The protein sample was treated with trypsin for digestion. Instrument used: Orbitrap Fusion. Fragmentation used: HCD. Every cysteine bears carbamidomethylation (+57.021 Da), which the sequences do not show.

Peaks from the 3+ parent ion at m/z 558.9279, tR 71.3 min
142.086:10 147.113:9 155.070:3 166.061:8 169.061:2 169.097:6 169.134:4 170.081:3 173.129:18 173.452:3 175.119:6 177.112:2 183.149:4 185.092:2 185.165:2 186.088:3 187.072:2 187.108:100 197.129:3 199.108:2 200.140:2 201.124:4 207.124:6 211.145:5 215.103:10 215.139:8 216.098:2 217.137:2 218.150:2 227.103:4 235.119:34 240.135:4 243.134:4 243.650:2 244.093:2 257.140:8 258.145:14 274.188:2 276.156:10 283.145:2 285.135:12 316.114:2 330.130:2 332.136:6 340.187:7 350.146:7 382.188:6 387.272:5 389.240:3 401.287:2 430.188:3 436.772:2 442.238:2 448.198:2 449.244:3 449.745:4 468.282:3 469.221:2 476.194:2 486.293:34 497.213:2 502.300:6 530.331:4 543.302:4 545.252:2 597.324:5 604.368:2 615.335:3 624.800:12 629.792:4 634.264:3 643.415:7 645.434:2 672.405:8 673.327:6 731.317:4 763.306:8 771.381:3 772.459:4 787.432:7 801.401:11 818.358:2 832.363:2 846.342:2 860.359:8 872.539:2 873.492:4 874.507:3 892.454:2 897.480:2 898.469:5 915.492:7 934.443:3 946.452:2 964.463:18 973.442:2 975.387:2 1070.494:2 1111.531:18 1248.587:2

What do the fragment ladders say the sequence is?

The precursor m/z of 558.9279 at charge 3+ translates to a neutral mass of 1673.762 Da.

The y-ion series, read from the C-terminus, with a start of 19.018 (water plus a proton):
y1 147.113: +128.095 = K
y2 276.156: +129.043 = E
y3 389.240: +113.084 = L/I
y4 486.293: +97.053 = P
y5 615.335: +129.042 = E
y? 801.401: +186.066 = tentatively W, or A + D, or E + G, order unknown
y? 964.463: +163.062 = Y
y? 1111.531: +147.068 = F
y? 1248.587: +137.056 = H
Going from the last y ion to the whole peptide (MH+): 426.18 = an unresolved gap

Beginning at a proton (1.007), read the b ions from the N-terminus:
b2 215.103: +214.096 = tentatively D + V, order unknown
b3 330.130: +115.027 = D

From b 330.130, y 1248.587 and the neutral mass: 97.06 = P

From these steps alone: [214.096]DPHFY[186.066]EPLEK. Any L could be I.

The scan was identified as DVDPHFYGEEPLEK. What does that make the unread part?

214.096: DV, 214.095 by calculation
186.066: GE, 186.064 by calculation
Total: 1673.757 Da calculated, 1673.762 Da from the precursor.

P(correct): 99%
Interpreted peaks:
y1	147.113
int GE-H2O	169.061
int PL-CO	183.149
int GE	187.072
a2	187.108
int EP-CO	199.108
int PH-CO	207.124
int PL	211.145
b2	215.103
int LE-CO	215.139
int EP	227.103
int PH	235.119
int LE	243.134
y4++	243.650
int HF-CO	257.140
y2-H2O	258.145
y2	276.156
int HF	285.135
int GEE	316.114
b3	330.130
int EPL	340.187
int DPH	350.146
int PHF	382.188
y3	389.240
int HFY	448.198
y4-H2O	468.282
y4	486.293
int DPHF	497.213
int PHFY	545.252
y5-H2O	597.324
y5	615.335
y10++	624.800
y11++	673.327
int PHFYGE	731.317
y7	801.401
y8-H2O	946.452
y8	964.463
y9	1111.531
y10	1248.587